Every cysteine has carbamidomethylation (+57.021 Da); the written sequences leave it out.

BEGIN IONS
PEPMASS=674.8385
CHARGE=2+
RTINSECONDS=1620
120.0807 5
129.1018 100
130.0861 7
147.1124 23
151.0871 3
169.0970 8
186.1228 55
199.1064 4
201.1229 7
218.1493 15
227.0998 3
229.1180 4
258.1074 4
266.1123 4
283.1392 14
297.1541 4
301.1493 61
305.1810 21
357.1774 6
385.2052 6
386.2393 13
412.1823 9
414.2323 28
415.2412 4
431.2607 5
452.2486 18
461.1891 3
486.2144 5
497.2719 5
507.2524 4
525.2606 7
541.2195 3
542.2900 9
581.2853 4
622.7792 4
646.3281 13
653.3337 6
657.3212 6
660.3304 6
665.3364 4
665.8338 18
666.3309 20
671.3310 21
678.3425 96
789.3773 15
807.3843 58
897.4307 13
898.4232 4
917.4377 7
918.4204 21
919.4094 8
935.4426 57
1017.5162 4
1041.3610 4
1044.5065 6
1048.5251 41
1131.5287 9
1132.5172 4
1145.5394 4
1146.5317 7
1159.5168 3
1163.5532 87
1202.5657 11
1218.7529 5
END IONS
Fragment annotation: 147.1124 y1, 218.1493 y2, 305.1810 y3, 452.2486 y4, 581.2853 y5, 678.3425 y6, 807.3843 y7, 935.4426 y8, 1048.5251 y9, 1163.5532 y10, 646.3281 y11++, 186.1228 b2, 301.1493 b3, 414.2323 b4, 542.2900 b5, 671.3310 b6, 897.4307 b8, 1131.5287 b10, 1202.5657 b11, 129.1018 y1-H2O, 130.0861 y1-NH3, 201.1229 y2-NH3, 660.3304 y6-H2O, 789.3773 y7-H2O, 917.4377 y8-H2O, 918.4204 y8-NH3, 1145.5394 y10-H2O, 1146.5317 y10-NH3, 169.0970 b2-NH3, 283.1392 b3-H2O, 525.2606 b5-NH3, 386.2393 a4, 665.8338 p-H2O++, 666.3309 p-NH3++, 199.1064 internal EP-CO, 227.0998 internal EP, 229.1180 internal DL, 258.1074 internal QE, 357.1774 internal DLQ, 486.2144 internal DLQE, 120.0807 imm(F)
Call: GKDLQEPEFSAK
Chance of being right: 99%
Cleavages seen: 11 of 11 | Protein: Histamine N-methyltransferase (HNMT, P50135) | Residues: 263-274 | Order not shown by the fragments: none

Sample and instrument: Sample origin: Homo sapiens. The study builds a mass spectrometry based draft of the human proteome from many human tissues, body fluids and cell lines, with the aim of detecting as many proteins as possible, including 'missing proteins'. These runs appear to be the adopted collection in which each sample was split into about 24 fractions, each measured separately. MS/MS fragmentation: HCD.